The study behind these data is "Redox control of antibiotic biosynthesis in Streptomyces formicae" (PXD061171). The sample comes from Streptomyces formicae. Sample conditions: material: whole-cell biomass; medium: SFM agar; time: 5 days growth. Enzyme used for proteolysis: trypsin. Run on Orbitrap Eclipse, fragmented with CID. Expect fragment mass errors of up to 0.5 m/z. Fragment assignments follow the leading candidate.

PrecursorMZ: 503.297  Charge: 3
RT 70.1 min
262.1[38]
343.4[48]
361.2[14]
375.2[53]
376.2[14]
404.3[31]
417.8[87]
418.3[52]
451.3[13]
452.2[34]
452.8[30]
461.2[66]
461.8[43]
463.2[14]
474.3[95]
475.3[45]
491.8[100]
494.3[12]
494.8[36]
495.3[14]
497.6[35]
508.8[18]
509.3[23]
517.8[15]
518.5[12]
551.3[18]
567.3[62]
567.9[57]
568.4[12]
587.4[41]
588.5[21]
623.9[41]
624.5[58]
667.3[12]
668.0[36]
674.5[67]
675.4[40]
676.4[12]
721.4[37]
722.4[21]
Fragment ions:
  262.1 y2 +SR
  375.2 y3 +L
  474.3 y4 +V
  587.4 y5 +L
  674.5 y6 +S
  451.3 y8(2+) +NL
  463.2 b2 +[+304.2071]-GT
  721.4 b5 +SGN
  361.2 b5(2+)
  417.8 b6(2+) +L
  461.2 b7(2+) +S
  517.8 b8(2+) +L
  567.3 b9(2+) +V
  623.9 b10(2+) +L
  667.3 b11(2+) +S
  508.8 b8-H2O(2+)
  497.6 precursor-H2O(3+)
  376.2 y3+i
  588.5 y5+i
  722.4 b5+i
Matches:
1. [+304.2071]-GTSGNLSLVLSR: 99%
Formula: C58[13C]7H115N17[15N]2O21
Monoisotopic mass: 1506.8690 Da
Matched intensity: 52%
Protein match: Multifunctional fusion protein (mtnB, A0A291Q4R2)
Position in protein: 278-289
Residues whose order the peaks leave open: G1-T2, S3-G4